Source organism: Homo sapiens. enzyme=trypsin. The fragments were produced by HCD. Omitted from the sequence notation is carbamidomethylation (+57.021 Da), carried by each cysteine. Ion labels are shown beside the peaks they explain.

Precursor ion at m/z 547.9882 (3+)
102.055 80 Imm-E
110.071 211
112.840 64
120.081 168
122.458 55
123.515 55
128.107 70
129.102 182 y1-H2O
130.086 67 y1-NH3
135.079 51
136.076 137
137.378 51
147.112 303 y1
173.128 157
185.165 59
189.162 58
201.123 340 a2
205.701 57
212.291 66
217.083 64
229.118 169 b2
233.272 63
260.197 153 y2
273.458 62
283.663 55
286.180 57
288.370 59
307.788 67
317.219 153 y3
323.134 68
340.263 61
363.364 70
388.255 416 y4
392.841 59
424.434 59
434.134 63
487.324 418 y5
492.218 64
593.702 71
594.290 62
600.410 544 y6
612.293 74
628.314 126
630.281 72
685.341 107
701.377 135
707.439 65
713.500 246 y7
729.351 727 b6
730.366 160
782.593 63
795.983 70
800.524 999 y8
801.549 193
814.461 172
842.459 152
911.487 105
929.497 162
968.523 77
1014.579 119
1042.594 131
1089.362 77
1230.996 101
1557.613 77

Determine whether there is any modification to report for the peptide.
The answer is no.

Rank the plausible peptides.
VEERNTISLLVAGLK
Certainty: 0.99

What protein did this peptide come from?
Cytoplasmic dynein 1 heavy chain 1 (DYNC1H1, Q14204), residues 795 to 809.